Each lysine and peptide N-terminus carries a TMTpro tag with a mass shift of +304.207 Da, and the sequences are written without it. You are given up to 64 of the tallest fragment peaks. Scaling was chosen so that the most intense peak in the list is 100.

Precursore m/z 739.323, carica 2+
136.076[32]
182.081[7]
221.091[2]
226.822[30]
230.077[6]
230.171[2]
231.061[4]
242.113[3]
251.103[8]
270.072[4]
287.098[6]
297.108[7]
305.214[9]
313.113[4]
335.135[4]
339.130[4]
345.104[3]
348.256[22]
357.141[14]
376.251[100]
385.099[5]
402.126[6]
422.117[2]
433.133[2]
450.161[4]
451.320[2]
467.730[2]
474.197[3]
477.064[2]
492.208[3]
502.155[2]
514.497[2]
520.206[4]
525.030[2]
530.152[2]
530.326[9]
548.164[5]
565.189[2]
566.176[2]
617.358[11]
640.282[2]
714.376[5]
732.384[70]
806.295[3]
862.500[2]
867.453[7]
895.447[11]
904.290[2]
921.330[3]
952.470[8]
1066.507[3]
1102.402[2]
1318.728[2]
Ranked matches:
1. APGSDYGNDDY 0.99
Monoisotopic mass: 1476.6330 Da
Share of listed intensity explained: 79%
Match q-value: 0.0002
Protein: Putative septation protein SpoVG (spoVG, Q6MJH6)
Protein's organism: Bdellovibrio bacteriovorus
Neutral mass: 1476.631 Da
Residues whose order the peaks leave open: P2-G3
Interpreted peaks: immonium Y = 136.076; y1 = 182.081; YG internal = 221.091; ND internal = 230.077; DD internal = 231.061; PGS internal = 242.113; GND internal = 287.098; y2 = 297.108; intact tag = 305.214; YGN internal = 335.135; NDD internal = 345.104; a1 = 348.256; PGSD internal = 357.141; b1 = 376.251; GNDD internal = 402.126; DYGN internal = 450.161; PGSDY internal = 520.206; b3 = 530.326; y5-18 = 565.189; y5-17 = 566.176; b4 = 617.358; b5-18 = 714.376; b5 = 732.384; a6 = 867.453; b6 = 895.447; b7 = 952.470; b8 = 1066.507; y10 = 1102.402

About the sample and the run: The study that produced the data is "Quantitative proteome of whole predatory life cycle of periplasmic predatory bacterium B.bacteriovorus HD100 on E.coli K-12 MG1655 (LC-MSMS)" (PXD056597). Organism: Bdellovibrio bacteriovorus HD100. For digestion, trypsin was used. Run on Orbitrap Fusion Lumos.